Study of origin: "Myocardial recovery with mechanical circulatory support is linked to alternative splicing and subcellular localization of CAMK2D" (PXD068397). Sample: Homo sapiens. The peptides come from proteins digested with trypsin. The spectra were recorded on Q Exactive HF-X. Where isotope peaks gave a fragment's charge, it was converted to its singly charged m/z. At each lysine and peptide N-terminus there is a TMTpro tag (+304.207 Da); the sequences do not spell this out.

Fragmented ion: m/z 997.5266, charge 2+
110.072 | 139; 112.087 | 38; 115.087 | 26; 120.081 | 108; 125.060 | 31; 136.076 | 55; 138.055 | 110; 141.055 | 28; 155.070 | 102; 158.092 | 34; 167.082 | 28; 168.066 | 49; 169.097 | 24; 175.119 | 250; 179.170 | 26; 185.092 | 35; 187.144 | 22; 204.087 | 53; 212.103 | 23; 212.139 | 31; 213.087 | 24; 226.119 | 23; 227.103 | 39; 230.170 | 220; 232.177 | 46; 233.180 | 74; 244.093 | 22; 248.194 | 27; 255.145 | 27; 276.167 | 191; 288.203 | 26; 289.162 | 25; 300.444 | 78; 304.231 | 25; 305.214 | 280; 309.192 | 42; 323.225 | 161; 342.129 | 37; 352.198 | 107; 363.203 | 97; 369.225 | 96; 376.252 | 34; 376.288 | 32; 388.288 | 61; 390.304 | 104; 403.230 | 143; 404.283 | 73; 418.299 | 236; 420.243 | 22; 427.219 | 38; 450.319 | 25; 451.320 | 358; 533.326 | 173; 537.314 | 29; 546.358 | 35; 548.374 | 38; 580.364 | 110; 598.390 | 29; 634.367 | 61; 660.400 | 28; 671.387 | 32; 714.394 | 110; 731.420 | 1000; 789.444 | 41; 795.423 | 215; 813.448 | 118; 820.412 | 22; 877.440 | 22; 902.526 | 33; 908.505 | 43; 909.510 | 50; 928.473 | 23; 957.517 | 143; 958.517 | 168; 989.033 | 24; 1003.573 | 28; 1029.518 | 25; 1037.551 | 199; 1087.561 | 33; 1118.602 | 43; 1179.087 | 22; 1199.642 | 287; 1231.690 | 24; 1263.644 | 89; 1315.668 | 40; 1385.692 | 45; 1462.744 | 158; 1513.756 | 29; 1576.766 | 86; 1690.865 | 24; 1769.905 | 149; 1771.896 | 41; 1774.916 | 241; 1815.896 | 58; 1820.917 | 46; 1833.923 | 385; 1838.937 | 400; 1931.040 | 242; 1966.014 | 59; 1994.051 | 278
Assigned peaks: [(112.087, "imm R-NH3"), (120.081, "imm F"), (158.092, "y1-NH3"), (175.119, "y1"), (255.145, "y2-NH3"), (305.214, "tag ion"), (352.198, "y3-NH3"), (363.203, "int(PPPA)"), (369.225, "y3"), (390.304, "a1"), (418.299, "b1"), (533.326, "b2"), (537.314, "y5"), (634.367, "y6"), (714.394, "y7-NH3"), (731.420, "y7"), (795.423, "b4"), (908.505, "b5"), (957.517, "y9"), (958.517, "y9 iso1"), (1037.551, "b6"), (1199.642, "y11"), (1263.644, "b8"), (1576.766, "y14"), (1994.051, "precursor")]
ID: LDFDLEPEPPPAPPR
P(correct): 0.99
Other possibilities: none close
Chemical formula: C86[13C]7H141N19[15N]2O27; Theoretical neutral mass: 1993.0481 Da; Error: -4.8 ppm; Explained intensity: 44%; Cleavages seen: 10 of 14; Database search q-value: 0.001; Protein: Serine/threonine-protein kinase N2 (PKN2, Q16513); Organism: Homo sapiens